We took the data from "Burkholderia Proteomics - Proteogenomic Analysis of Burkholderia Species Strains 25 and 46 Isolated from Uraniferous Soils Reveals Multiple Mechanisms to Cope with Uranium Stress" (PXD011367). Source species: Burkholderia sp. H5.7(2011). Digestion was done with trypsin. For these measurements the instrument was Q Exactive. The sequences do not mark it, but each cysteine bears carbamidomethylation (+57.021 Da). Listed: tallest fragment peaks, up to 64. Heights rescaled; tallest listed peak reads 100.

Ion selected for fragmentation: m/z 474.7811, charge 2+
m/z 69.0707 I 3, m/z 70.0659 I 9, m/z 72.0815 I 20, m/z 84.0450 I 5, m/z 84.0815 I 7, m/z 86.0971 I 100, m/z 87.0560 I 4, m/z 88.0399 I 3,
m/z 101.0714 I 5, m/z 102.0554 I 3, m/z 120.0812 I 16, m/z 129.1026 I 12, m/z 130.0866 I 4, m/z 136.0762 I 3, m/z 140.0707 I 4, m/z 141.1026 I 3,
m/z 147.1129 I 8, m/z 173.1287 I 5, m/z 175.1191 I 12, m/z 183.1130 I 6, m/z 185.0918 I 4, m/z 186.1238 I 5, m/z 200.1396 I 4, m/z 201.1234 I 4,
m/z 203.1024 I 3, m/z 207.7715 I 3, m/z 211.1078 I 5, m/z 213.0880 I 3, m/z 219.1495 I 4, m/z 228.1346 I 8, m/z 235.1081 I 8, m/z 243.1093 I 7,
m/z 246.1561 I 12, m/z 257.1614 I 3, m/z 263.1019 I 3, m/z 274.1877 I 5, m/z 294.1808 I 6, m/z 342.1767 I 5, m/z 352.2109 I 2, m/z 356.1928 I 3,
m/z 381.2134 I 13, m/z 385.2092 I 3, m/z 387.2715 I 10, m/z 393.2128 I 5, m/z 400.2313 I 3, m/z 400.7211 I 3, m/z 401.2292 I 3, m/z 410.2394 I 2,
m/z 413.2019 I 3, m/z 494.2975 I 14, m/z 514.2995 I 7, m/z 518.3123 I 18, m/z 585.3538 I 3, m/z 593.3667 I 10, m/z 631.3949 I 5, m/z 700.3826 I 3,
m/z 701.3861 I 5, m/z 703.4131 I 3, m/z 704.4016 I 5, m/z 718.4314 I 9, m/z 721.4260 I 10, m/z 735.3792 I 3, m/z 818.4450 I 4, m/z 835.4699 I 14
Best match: INQVLSFK - 99%
PTMs: none; Precursor error: +3.8 ppm; Cleavages seen: 7 of 7; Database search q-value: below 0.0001; Observed mass: 947.548 Da; Residues the ladder does not order: none
Fragment matches:
m/z 147.1129: y1
m/z 294.1808: y2
m/z 381.2134: y3
m/z 494.2975: y4
m/z 593.3667: y5
m/z 721.4260: y6
m/z 835.4699: y7
m/z 228.1346: b2
m/z 356.1928: b3
m/z 129.1026: y1-H2O
m/z 130.0866: y1-NH3
m/z 703.4131: y6-H2O
m/z 704.4016: y6-NH3
m/z 352.2109: y6-H2O(2+)
m/z 818.4450: y7-NH3
m/z 211.1078: b2-NH3
m/z 200.1396: a2
m/z 173.1287: internal-LS-CO
m/z 183.1130: internal-LS-H2O
m/z 201.1234: internal-LS
m/z 235.1081: internal-SF
m/z 243.1093: internal-NQ
m/z 342.1767: internal-NQV
m/z 72.0815: imm V
m/z 84.0450: imm Q-NH3
m/z 84.0815: imm K-NH3
m/z 86.0971: imm L/I
m/z 87.0560: imm N
m/z 101.0714: imm Q
m/z 120.0812: imm F